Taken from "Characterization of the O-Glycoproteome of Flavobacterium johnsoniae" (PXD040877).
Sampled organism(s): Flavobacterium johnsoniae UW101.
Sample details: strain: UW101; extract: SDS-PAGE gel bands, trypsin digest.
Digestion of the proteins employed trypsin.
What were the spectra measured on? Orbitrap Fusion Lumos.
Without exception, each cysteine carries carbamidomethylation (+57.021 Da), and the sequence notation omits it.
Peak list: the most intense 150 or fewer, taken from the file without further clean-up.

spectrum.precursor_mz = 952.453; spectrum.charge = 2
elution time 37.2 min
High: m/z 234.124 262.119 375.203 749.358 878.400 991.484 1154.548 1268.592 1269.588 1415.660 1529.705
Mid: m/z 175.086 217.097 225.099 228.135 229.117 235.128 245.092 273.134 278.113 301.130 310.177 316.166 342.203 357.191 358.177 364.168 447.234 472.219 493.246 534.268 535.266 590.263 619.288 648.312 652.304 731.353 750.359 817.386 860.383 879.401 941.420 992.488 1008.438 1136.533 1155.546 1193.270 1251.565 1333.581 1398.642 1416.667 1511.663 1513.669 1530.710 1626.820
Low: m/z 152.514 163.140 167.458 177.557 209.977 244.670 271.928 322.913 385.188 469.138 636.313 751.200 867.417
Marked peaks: 225.099 (SH internal) | 228.135 (LN internal) | 234.124 (a2) | 235.128 (a2 iso1) | 245.092 (b2-NH3) | 262.119 (b2) | 273.134 (HY-CO internal) | 278.113 (NY internal) | 301.130 (HY internal) | 310.177 (y2) | 357.191 (b3-H2O) | 358.177 (b3-NH3) | 375.203 (b3) | 447.234 (y3) | 472.219 (b4-NH3) | 534.268 (y4) | 535.266 (y4 iso1) | 619.288 (b5-NH3) | 636.313 (b5) | 648.312 (y5) | 731.353 (y6-H2O) | 749.358 (y6) | 750.359 (y6 iso1) | 860.383 (y7-H2O) | 878.400 (y7) | 879.401 (y7 iso1) | 991.484 (y8) | 992.488 (y8 iso1) | 1136.533 (y9-H2O) | 1154.548 (y9) | 1155.546 (y9 iso1) | 1251.565 (y10-NH3) | 1268.592 (y10) | 1269.588 (y10 iso1) | 1398.642 (y11-NH3) | 1415.660 (y11) | 1416.667 (y11 iso1) | 1529.705 (y12) | 1530.710 (y12 iso1)
Putative IDs:
1. NFLNFNYLETNSHYK [99%]
Mods: none
Molecular formula: C88H122N22O26
Calculated monoisotopic mass: 1902.8901 Da
Explained intensity: 81%
Precursor neutral mass: 1902.891 Da
Order not shown by the fragments: N1-F2, Y14-K15